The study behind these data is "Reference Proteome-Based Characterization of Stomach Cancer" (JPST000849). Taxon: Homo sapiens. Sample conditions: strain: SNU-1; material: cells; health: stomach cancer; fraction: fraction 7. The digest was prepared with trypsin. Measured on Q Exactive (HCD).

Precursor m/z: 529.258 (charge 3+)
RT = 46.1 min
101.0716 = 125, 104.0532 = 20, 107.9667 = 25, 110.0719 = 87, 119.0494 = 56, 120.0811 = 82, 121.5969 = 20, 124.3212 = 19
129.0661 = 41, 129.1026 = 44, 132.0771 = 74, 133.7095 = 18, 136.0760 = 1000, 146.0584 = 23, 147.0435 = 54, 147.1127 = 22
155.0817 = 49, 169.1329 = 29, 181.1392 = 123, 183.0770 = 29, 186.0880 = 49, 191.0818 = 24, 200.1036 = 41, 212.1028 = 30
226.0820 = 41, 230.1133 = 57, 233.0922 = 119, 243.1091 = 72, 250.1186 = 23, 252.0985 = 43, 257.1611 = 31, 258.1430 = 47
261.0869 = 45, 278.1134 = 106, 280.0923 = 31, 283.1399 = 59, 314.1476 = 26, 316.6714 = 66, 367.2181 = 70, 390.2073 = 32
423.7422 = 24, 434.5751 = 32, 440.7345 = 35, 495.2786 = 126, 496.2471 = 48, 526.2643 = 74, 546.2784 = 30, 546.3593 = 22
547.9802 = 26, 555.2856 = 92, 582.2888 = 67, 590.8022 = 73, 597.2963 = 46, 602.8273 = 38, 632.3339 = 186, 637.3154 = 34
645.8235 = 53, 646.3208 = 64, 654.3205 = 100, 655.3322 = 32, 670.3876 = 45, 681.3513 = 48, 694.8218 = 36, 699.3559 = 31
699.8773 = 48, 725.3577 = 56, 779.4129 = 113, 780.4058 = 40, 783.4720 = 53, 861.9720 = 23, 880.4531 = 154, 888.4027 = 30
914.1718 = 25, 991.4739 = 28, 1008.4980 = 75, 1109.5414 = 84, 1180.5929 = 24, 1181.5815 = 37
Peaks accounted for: y1 181.14 | y2 367.22 | y3 495.28 | y4 632.33 | y4^2 316.67 | y5 779.41 | y5^2 390.21 | y6 880.45 | y6^2 440.73 | y7 1008.50 | y8 1109.54 | y8^2 555.29 | y9 1180.59 | y9^2 590.80 | b2 278.11 | y7-NH3 991.47 | y7-NH3^2 496.25 | y8-H2O^2 546.28 | y9-NH3^2 582.29 | y10-H2O^2 645.82 | y10-NH3^2 646.32 | b2-NH3 261.09 | a2 250.12 | int. QA 200.10 | int. TQ-H2O 212.10 | int. TQ 230.11 | int. NQ 243.11 | int. NQA 314.15 | immonium Q 101.07 | immonium H 110.07 | immonium F 120.08 | immonium Y 136.08
Best candidate: YNQATQTFHQWR[Label:13C(6)], 0.99
Formula: C65[13C]6H98N22O20; Monoisotopic mass: 1584.7529 Da; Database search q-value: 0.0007; Species: Homo sapiens; Observed mass: 1584.752 Da; Residues whose order the peaks leave open: Y1-N2